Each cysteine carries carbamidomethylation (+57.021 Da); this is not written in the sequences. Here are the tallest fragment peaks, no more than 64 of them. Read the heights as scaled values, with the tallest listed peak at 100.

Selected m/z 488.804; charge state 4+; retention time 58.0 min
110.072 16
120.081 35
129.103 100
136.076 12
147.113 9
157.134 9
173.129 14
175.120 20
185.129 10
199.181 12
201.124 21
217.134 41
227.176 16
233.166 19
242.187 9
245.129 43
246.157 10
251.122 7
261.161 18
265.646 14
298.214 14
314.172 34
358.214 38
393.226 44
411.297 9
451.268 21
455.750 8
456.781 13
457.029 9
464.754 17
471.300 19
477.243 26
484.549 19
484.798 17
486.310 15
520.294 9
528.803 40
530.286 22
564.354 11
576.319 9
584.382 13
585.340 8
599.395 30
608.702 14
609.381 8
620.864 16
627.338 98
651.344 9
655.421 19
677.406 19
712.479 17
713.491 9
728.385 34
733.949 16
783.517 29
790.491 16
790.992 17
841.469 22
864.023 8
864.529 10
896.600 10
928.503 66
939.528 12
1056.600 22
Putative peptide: KPFLLLAIKSLTPHFAR 99%
Modifications: none
Matched intensity: 83%
Cleavages seen: 16 of 16
Protein match: N-acetyllactosaminide beta-1,3-N-acetylglucosaminyltransferase 2 (B3GNT2, Q9NY97)
Position in protein: 141-157
Protein's organism: Homo sapiens
Neutral mass: 1951.187 Da
Stretches of unproven order: none
Assigned peaks: 110.07 (immonium H) | 120.08 (immonium F) | 157.13 (internal-LA-CO) | 173.13 (internal-SL-CO) | 175.12 (y1) | 185.13 (internal-LA) | 199.18 (internal-LL-CO) | 201.12 (internal-SL) | 217.13 (internal-PF-CO) | 227.18 (internal-LL) | 233.17 (internal-FL-CO) | 242.19 (internal-IK) | 245.13 (internal-PF) | 246.16 (y2) | 261.16 (internal-FL) | 265.65 (y4++) | 298.21 (internal-LLA) | 314.17 (y5++) | 358.21 (internal-PFL) | 393.23 (y3) | 411.30 (internal-LLLA) | 455.75 (y8-H2O++) | 456.78 (y16++++) | 457.03 (y16++++ 13C) | 464.75 (y8++) | 471.30 (internal-PFLL) | 484.55 (prec-NH3++++) | 484.80 (prec-NH3++++ 13C) | 486.31 (b4) | 520.29 (y9-NH3++) | 528.80 (y9++) | 530.29 (y4) | 584.38 (internal-PFLLL) | 585.34 (y10++) | 599.40 (b5) | 608.70 (y16+++) | 620.86 (y11++) | 627.34 (y5) | 655.42 (internal-PFLLLA) | 677.41 (y12++) | 712.48 (b6) | 728.39 (y6) | 733.95 (y13++) | 783.52 (b7) | 790.49 (y14++) | 790.99 (y14++ 13C) | 841.47 (y7) | 864.02 (y15++) | 864.53 (y15++ 13C) | 896.60 (b8) | 928.50 (y8) | 1056.60 (y9)

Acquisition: Origin (species): Homo sapiens. Digested with trypsin. Fragmentation used: HCD.